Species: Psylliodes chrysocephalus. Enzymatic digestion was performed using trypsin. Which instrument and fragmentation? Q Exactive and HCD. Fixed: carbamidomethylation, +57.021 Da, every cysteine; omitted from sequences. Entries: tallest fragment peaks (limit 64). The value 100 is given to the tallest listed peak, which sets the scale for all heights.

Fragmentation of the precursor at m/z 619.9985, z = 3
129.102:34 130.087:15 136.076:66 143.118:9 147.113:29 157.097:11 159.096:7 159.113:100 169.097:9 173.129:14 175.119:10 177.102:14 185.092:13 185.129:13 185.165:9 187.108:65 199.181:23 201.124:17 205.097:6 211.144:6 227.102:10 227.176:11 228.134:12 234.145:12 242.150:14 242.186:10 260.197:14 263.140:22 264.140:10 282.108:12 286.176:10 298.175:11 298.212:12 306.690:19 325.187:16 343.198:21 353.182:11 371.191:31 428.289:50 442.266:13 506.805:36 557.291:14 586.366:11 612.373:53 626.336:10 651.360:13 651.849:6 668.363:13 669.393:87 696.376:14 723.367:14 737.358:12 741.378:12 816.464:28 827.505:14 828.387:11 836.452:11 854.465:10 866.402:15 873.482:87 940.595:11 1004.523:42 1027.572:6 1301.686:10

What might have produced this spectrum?
SVVGVDPSIMGFGPSPAIK (very strong, 99%)

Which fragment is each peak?
m/z 147.113: y1+
m/z 260.197: y2+
m/z 428.289: y4+
m/z 612.373: y6+
m/z 306.690: y6++
m/z 669.393: y7+
m/z 816.464: y8+
m/z 873.482: y9+
m/z 1004.523: y10+
m/z 1301.686: y13+
m/z 836.452: y17++
m/z 187.108: b2+
m/z 286.176: b3+
m/z 343.198: b4+
m/z 442.266: b5+
m/z 557.291: b6+
m/z 741.378: b8+
m/z 854.465: b9+
m/z 129.102: y1-H2O+
m/z 130.087: y1-NH3+
m/z 242.186: y2-H2O+
m/z 298.175: y6-NH3++
m/z 169.097: b2-H2O+
m/z 325.187: b4-H2O+
m/z 723.367: b8-H2O+
m/z 159.113: a2+
m/z 157.097: int VG
m/z 173.129: int SI-CO
m/z 177.102: int GF-CO
m/z 185.092: int PS
m/z 185.129: int AI
m/z 201.124: int SI
m/z 205.097: int GF
m/z 353.182: int PSPA
m/z 371.191: int VGVD

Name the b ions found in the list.
b2, b3, b4, b5, b6, b8 and b9.

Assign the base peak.
Peak m/z 159.113 -> a2+: the first 2 residues (SV), charge 1+, minus CO.

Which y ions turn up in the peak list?
y1, y2, y4, y6, y7, y8, y9, y10, y13 and y17.